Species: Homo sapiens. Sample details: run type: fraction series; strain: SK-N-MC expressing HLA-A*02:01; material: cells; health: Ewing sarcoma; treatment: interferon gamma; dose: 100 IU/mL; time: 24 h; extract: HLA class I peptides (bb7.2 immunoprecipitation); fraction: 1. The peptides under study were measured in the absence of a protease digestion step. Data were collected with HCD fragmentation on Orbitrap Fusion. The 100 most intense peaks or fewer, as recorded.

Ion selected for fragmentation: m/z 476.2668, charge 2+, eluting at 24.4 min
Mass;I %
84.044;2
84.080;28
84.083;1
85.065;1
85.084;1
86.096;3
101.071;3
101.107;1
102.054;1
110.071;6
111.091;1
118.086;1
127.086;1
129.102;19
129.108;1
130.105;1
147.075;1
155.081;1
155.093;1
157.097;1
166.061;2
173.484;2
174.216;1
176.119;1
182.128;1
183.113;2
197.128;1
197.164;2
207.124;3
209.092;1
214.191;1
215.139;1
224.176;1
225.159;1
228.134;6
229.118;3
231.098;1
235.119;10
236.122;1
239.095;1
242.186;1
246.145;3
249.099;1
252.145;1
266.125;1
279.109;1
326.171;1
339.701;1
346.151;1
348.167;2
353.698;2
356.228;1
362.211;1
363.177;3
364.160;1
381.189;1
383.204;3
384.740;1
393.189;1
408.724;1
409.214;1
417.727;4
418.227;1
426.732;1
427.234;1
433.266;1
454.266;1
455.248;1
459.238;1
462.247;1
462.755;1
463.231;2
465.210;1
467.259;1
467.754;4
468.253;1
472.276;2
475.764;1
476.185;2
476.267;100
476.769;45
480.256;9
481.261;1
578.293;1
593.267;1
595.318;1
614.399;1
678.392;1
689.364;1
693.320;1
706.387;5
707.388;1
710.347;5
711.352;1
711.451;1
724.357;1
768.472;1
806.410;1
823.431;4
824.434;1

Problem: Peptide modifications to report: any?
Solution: No modifications to list.

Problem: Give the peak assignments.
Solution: 118.086: y1+ | 246.145: y2+ | 383.204: y3+ | 480.256: y4+ | 710.347: y6+ | 823.431: y7+ | 242.186: b2+ | 472.276: b4+ | 706.387: b6+ | 353.698: b6++ | 417.727: b7++ | 228.134: y2-H2O+ | 229.118: y2-NH3+ | 462.247: y4-H2O+ | 463.231: y4-NH3+ | 693.320: y6-NH3+ | 806.410: y7-NH3+ | 224.176: b2-H2O+ | 225.159: b2-NH3+ | 454.266: b4-H2O+ | 455.248: b4-NH3+ | 689.364: b6-NH3+ | 408.724: b7-H2O++ | 409.214: b7-NH3++ | 101.107: a1+ | 214.191: a2+ | 678.392: a6+ | 467.259: prec-H2O++ | 467.754: prec-NH3++ | 476.267: prec++ | 346.151: internal EPH-H2O | 363.177: internal PHQ | 364.160: internal EPH | 465.210: internal TEPH | 84.044: immonium E-H2O | 84.080: immonium K-NH3 | 86.096: immonium L/I | 101.071: immonium Q | 102.054: immonium E | 110.071: immonium H | 85.084: immonium K-NH3 isotope | 418.227: b7++ isotope | 468.253: prec-NH3++ isotope | 476.769: prec++ isotope | 481.261: y4+ isotope | 707.388: b6+ isotope | 711.352: y6+ isotope | 824.434: y7+ isotope

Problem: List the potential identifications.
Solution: {"KLTEPHQV": 0.99}

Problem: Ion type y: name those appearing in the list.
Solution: y1, y2, y3, y4, y6 and y7.

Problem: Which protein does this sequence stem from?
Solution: Origin recognition complex subunit 1 (ORC1, Q13415), residues 572 to 579.

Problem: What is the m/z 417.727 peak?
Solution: At m/z 417.727: b7++, corresponding to the first 7 residues (KLTEPHQ), charge 2+.